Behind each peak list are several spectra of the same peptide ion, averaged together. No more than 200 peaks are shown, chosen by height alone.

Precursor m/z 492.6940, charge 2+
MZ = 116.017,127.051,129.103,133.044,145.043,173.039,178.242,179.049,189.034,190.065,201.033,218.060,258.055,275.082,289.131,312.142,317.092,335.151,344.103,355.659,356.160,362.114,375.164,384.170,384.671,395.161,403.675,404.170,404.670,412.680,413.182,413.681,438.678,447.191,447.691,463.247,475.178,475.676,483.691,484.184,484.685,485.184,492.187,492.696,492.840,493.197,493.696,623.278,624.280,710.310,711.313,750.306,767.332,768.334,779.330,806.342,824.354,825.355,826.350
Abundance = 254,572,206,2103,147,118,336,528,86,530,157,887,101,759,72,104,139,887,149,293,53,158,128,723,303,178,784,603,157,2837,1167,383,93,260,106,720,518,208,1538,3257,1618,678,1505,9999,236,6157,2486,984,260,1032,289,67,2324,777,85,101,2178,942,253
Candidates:
  C[Carbamidomethyl]GGSC[Carbamidomethyl]KRC[Carbamidomethyl], near certain, 99%
Molecular formula: C34H61N15O13S3
Monoisotopic mass: 983.3735 Da
Intensity explained: 91%
Bond coverage: 7 of 7
Species: Homo sapiens
Order not shown by the fragments: none
Fragment annotation:
- y1 +C[Carbamidomethyl], 179.049
- y2 +R, 335.151
- y3 +K, 463.247
- y4 +C[Carbamidomethyl], 623.278
- y4++, 312.142
- y5 +S, 710.310
- y5++, 355.659
- y6 +G, 767.332
- y6++, 384.170
- y7 +G, 824.354
- y7++, 412.680
- b2 +C[Carbamidomethyl]G, 218.060
- b3 +G, 275.082
- b4 +S, 362.114
- b7 +C[Carbamidomethyl]KR, 806.342
- b7++, 403.675
- y6-NH3, 750.306
- y6-H2O++, 375.164
- y7-NH3++, 404.170
- b4-H2O, 344.103
- b7-NH3++, 395.161
- a1, 133.044
- a2, 190.065
- precursor-H2O++, 483.691
- precursor-NH3++, 484.184
- precursor++, 492.696
- C[Carbamidomethyl]K internal, 289.131
- y5++ 13C, 356.160
- y6++ 13C, 384.671
- y7-NH3++ 13C, 404.670
- y7++ 13C, 413.182
- y7++ 13C2, 413.681
- precursor-NH3++ 13C, 484.685
- precursor-NH3++ 13C2, 485.184
- precursor++ 13C, 493.197
- precursor++ 13C2, 493.696
- y4 13C, 624.280
- y5 13C, 711.313
- y6 13C, 768.334
- y7 13C, 825.355
- y7 13C2, 826.350

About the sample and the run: The sample comes from Homo sapiens. Fragmentation by HCD.